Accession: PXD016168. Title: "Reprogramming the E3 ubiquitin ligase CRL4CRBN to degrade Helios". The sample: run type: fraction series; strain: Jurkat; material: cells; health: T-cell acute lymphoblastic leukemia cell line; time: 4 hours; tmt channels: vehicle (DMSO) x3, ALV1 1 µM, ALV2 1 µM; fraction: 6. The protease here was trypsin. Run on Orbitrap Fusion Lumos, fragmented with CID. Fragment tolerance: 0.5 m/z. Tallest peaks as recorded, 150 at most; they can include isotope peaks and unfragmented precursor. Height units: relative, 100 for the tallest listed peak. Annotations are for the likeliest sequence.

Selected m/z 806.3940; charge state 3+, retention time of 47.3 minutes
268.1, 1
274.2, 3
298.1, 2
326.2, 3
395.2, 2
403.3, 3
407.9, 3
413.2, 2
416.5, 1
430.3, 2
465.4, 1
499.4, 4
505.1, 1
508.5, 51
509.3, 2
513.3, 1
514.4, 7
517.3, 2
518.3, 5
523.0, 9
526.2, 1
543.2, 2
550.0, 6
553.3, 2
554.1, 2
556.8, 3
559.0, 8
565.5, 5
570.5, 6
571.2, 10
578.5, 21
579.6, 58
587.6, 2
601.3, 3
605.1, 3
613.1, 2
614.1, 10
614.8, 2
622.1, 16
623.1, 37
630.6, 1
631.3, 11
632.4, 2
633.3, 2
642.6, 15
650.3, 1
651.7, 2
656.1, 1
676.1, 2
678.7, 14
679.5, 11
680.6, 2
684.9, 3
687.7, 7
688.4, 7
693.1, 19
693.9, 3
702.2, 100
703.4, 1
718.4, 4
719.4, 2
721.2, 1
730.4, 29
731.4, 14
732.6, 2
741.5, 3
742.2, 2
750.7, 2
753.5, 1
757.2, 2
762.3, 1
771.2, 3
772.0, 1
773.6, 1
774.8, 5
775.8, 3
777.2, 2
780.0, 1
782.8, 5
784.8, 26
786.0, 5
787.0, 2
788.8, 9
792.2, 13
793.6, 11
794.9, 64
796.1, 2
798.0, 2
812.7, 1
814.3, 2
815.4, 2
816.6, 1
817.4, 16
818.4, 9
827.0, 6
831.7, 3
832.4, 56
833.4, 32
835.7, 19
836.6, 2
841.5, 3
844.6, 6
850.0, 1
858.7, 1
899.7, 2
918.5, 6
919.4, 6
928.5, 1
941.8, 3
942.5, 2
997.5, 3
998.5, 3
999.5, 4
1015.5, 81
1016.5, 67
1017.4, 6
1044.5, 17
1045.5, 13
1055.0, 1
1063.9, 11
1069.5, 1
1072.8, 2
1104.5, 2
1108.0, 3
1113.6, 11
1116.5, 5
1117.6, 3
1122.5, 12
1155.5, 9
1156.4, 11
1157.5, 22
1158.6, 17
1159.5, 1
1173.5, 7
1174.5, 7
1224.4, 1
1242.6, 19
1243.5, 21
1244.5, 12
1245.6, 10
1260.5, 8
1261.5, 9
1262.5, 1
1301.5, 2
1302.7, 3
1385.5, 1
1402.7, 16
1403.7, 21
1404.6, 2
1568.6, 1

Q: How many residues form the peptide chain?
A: It contains 21 residues.

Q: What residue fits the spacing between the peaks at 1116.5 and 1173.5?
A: The gap equals 57.0 and corresponds to glycine (G), which has a residue mass of 57.0.

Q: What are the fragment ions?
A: y2 (274.2), y3 (403.3), y4 (518.3), y5 (633.3), y6 (730.4), y7 (817.4), y8 (918.5), y9 (1015.5), y9^2 (508.5), y10 (1116.5), y10^2 (559.0), y11 (1173.5), y12 (1260.5), y15^2 (793.6), b2 (430.3), b4 (631.3), b5 (718.4), b6 (832.4), b8 (1044.5), b8^2 (523.0), b9 (1157.5), b9^2 (579.6), b10^2 (623.1), b11 (1301.5), b12 (1402.7), b12^2 (702.2), b15^2 (844.6), b20^2 (1122.5), y9-H2O (997.5), y11-H2O (1155.5), y12-H2O (1242.6), y12-NH3 (1243.5), b10-H2O^2 (614.1), b11-H2O^2 (642.6), b14-H2O^2 (792.2), b4 M+1 (632.4), b5 M+1 (719.4), y6 M+1 (731.4), y7 M+1 (818.4), b6 M+1 (833.4), y9 M+1 (1016.5), b8 M+1 (1045.5), y10 M+1 (1117.6), b9 M+1 (1158.6), y11 M+1 (1174.5)

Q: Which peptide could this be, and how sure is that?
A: (+229.16)-SLSNSNPDISGTPTSPDDEVR
Est. probability: 0.99
Other possibilities: -

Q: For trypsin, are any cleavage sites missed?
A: The peptide contains none.